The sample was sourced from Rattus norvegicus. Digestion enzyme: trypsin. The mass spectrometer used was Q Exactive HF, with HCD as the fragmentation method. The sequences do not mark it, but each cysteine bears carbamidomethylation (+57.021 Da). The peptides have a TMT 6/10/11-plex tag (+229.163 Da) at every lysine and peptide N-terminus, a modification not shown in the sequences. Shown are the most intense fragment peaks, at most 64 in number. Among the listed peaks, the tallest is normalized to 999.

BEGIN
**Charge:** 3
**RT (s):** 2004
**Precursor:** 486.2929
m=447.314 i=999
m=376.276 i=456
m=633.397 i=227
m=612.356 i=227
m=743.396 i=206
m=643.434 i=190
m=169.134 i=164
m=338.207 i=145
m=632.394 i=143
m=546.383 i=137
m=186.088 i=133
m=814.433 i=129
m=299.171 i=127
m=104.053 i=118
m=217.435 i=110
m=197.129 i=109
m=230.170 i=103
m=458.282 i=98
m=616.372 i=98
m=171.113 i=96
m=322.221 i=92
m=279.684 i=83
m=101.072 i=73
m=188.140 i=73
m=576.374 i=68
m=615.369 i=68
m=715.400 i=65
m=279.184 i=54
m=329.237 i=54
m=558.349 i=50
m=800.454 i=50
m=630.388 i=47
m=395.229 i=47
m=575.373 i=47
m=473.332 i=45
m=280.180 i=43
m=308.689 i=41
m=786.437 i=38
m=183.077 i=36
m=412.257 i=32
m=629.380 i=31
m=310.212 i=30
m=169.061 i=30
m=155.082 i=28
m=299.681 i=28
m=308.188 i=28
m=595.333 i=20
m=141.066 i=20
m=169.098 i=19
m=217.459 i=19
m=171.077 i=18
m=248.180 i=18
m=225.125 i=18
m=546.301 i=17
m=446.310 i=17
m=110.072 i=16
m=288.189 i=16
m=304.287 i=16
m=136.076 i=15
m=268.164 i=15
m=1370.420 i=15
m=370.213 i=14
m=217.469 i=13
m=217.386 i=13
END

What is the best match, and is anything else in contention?
VEPGMAPVAK
Posterior probability: 0.99

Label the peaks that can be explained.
{"104.053": "imm M", "155.082": "int(PG)", "169.098": "int(AP)", "169.134": "int(PV-CO)", "171.113": "int(VA)", "197.129": "int(PV)", "230.170": "tag ion", "268.164": "int(APV)", "322.221": "y4^2+", "329.237": "b1", "376.276": "y1", "447.314": "y2", "458.282": "b2", "546.383": "y3", "612.356": "b4", "643.434": "y4", "715.400": "a5", "743.396": "b5", "786.437": "a6", "814.433": "b6"}

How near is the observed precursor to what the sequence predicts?
Compared with the calculated m/z (486.2914), the error amounts to +3.0 ppm.

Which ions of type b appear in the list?
b1, b2, b4, b5 and b6.